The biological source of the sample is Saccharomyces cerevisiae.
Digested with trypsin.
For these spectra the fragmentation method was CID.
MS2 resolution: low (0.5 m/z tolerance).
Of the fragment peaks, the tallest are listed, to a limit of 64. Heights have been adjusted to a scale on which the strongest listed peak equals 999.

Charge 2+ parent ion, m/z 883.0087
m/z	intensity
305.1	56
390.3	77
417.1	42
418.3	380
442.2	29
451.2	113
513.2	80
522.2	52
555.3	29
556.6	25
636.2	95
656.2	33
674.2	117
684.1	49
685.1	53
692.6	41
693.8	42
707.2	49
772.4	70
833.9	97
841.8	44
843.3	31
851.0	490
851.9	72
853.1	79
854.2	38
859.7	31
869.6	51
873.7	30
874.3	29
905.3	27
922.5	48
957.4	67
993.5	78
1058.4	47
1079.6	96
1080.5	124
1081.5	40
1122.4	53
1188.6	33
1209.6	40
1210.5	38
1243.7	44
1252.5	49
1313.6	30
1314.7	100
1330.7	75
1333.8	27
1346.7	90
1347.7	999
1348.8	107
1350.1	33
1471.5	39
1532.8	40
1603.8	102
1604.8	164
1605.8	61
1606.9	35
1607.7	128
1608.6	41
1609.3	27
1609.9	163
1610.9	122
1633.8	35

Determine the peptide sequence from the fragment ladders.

Neutral precursor mass: 1764.003 Da, from m/z 883.0087 at charge 2+.

The y ions, taken from the C-terminus, build up from water plus a proton (19.018):
y1 451.2: +432.2 = K(+304.21)
y2 522.2: +71.0 = A
y3 636.2: +114.0 = N
y4 707.2: +71.0 = A
y6 922.5: +215.3 = a gap that may be N + T, or Q + S (this step gives no order)
y7 993.5: +71.0 = A
y(n) 1347.7: +354.2 = a gap, left open
Last y -> MH+ (whole peptide): 417.3 = L/I with the terminal +304.21

b ions read from the N-terminal end; the starting point is a proton (1.007):
b1 418.3: +417.3 = L/I with the terminal +304.21
b(n) 772.4: +354.1 = a gap, left open
b(n) 957.4: +185.0 = a gap that may be A + N, or G + Q (this step gives no order)
b(n) 1058.4: +101.0 = T
b(n) 1243.7: +185.3 = a gap that may be A + N, or G + Q (this step gives no order)
b(n) 1314.7: +71.0 = A
Taking water and the last b ion from MH+ leaves 432.3 = K(+304.21)

Across the two ladders, b 957.4 to the complement of y 922.5: 113.9 = N

Partial sequence: (itraq8)-L[gap 354.1]ANTANAK(itraq8). Each L may be isoleucine.

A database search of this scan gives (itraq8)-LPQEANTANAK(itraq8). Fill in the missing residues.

PQE accounts for the 354.1 gap (calc. 354.154).
Calculated mass 1763.999 Da; observed 1764.003 Da.

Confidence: 99%
Ion assignments: 1347.7 [y10]; 418.3 [b1]; 674.2 [y10++]; 451.2 [y1]; 1348.8 [y10 isotope]; 1314.7 [b10]; 636.2 [y3]; 993.5 [y7]; 390.3 [a1]; 1330.7 [y10-NH3]; 772.4 [b4]; 957.4 [b6]; 522.2 [y2]; 707.2 [y4]; 922.5 [y6]; 1058.4 [b7]; 1243.7 [b9]